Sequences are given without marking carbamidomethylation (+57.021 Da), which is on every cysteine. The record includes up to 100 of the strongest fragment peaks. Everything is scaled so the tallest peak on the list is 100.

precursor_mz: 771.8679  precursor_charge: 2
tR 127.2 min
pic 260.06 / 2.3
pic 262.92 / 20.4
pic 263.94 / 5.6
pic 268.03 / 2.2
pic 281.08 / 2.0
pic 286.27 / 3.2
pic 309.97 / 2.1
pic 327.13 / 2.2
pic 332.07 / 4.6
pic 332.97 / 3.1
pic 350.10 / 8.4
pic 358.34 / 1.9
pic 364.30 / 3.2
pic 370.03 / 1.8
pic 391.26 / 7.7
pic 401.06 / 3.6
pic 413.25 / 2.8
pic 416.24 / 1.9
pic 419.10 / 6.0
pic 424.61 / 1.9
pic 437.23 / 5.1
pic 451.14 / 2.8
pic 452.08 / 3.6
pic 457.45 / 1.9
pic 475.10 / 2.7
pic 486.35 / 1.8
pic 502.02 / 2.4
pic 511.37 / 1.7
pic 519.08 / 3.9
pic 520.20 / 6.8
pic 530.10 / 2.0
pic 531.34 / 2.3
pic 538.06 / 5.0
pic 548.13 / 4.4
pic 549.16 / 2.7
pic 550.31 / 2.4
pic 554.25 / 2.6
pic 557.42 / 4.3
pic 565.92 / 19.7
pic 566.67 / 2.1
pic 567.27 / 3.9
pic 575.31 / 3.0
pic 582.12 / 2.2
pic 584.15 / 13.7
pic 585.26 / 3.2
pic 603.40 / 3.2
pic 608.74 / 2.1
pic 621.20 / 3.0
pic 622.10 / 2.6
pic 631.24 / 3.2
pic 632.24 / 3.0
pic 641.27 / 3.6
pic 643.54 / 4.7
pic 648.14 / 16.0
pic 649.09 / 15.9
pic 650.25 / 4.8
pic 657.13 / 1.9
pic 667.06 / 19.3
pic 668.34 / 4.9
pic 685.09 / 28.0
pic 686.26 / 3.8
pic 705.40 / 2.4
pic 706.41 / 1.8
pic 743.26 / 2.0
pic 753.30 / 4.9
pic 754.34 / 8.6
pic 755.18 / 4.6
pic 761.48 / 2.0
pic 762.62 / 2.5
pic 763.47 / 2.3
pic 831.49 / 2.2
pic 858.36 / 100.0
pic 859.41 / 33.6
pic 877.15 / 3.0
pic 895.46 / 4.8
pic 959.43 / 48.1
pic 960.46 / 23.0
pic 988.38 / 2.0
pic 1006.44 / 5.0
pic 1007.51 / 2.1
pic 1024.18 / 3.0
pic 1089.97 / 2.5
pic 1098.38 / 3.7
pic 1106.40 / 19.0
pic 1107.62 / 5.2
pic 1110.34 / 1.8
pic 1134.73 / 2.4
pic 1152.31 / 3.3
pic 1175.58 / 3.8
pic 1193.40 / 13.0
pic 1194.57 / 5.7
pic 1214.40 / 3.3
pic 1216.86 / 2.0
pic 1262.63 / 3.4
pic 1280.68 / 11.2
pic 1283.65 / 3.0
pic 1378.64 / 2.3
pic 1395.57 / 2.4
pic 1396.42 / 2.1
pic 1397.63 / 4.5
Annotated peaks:
260.06: y2
262.92: b2
332.07: b3-H2O
350.10: b3
391.26: y3
419.10: b4-H2O
437.23: b4
519.08: y4
565.92: b5-H2O
584.15: b5
585.26: b5 isotope
631.24: y5-NH3
648.14: y5
667.06: b6-H2O
685.09: b6
686.26: b6 isotope
754.34: a7
858.36: y7
859.41: y7 isotope
895.46: b8
959.43: y8
960.46: y8 isotope
1006.44: b9-H2O
1007.51: b9-H2O isotope
1106.40: y9
1152.31: b10
1175.58: y10-H2O
1193.40: y10
1194.57: y10 isotope
1262.63: y11-H2O
1280.68: y11
1395.57: y12
ID: M[Oxidation]DSSFTPIEQMLK 99%
Mods: oxidation on M1
Calculated monoisotopic mass: 1541.7106 Da
Share of listed intensity explained: 68%
Backbone bonds with an ion: 10 of 12
Protein: Transcriptional repressor MprA (mprA, P0ACS1)
Species: Escherichia coli

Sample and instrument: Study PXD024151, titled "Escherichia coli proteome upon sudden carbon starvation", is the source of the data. The specimen is from Escherichia coli. Sample conditions: material: cells. Proteins were cut into peptides with trypsin. The measurements used LTQ Orbitrap Elite as the mass spectrometer and CID for fragmentation. Fragment tolerance: 0.5 m/z.